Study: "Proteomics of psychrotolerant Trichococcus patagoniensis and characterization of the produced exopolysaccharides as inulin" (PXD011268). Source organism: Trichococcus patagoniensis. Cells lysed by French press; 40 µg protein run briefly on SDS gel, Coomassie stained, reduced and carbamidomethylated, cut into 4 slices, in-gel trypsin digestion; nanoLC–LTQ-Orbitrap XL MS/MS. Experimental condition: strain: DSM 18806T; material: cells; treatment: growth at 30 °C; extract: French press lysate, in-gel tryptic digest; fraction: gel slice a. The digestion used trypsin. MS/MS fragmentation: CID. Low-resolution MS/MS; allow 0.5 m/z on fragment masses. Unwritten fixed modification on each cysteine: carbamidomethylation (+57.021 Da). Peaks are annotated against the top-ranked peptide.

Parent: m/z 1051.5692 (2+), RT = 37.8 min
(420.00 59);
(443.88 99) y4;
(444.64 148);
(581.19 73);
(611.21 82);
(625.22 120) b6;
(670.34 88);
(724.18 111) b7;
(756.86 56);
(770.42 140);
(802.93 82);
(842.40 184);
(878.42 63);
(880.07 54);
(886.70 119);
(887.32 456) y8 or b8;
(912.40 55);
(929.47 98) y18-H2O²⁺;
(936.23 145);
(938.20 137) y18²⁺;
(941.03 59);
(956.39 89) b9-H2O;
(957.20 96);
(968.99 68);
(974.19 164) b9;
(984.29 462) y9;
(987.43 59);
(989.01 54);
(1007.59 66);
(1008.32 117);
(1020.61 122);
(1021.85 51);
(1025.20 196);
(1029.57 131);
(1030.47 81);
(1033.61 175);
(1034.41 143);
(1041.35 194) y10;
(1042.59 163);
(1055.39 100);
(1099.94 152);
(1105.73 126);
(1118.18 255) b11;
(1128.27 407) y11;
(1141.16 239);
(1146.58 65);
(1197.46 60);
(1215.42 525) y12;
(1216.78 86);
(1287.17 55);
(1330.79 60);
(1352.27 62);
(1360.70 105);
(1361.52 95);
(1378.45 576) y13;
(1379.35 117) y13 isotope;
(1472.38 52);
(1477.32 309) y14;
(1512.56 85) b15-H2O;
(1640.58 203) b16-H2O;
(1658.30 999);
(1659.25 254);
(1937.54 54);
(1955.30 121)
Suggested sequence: IIIGDLVYSSGPNNSQPSIK (0.90)
Elemental formula: C93H152N24O31 | Mass error: +8.7 ppm | Matched intensity: 44% | Protein's organism: Trichococcus patagoniensis | Observed mass: 2101.124 Da | Order not fixed by the main ion series: I3-L6, P12-Q16, P17-K20